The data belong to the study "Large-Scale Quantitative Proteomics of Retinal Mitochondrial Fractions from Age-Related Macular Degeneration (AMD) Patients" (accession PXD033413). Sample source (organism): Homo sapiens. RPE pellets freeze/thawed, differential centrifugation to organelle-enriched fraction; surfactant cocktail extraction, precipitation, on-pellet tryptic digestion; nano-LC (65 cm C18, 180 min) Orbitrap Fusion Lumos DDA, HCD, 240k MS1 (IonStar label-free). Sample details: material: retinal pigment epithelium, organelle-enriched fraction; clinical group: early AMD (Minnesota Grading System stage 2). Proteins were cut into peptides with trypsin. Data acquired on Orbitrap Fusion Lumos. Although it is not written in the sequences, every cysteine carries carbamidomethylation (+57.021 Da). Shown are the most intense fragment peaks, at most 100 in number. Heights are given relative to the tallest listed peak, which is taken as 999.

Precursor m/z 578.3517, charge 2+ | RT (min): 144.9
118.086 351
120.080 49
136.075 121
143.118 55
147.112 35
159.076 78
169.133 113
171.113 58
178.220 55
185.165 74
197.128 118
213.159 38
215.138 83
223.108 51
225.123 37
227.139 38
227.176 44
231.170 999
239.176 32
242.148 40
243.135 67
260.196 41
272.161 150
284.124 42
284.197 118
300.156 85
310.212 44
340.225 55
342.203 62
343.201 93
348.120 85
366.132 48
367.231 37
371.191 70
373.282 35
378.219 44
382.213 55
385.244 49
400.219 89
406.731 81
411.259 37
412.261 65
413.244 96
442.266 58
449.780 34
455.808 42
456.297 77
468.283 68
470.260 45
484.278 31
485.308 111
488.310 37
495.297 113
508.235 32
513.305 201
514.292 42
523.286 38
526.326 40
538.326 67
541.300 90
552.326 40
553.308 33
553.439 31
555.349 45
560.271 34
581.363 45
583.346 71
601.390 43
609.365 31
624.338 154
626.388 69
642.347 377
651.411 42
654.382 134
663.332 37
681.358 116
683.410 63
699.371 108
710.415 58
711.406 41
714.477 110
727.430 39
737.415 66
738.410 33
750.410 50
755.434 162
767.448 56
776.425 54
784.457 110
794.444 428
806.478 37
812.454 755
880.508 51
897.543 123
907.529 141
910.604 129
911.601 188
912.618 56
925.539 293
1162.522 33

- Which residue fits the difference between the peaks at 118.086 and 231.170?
  Subtraction gives 113.084, which matches the residue mass of leucine or isoleucine (L/I) (113.084).

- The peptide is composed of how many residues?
  The peptide has 12 residues.

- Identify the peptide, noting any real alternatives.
  TGLAGLEIGILV
Match probability: 0.99

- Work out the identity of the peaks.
  231.170: y2
812.454: b9
794.444: b9-H2O
642.347: b7
118.086: y1
925.539: b10
513.305: b6
755.434: b8
624.338: b7-H2O
272.161: b3
907.529: b10-H2O
897.543: a10
284.197: int. IGI
495.297: b6-H2O
485.308: a6
784.457: a9
413.244: int. GLEI
343.201: b4
400.219: b5
300.156: int. GLE
215.138: int. LE-CO
159.076: b2
371.191: int. AGLE
243.135: int. LE
737.415: b8-H2O
171.113: int. GL
382.213: b5-H2O
143.118: int. GL-CO
227.176: int. IL
213.159: y2-H2O
225.123: int. LE-H2O

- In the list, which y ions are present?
  y1 and y2.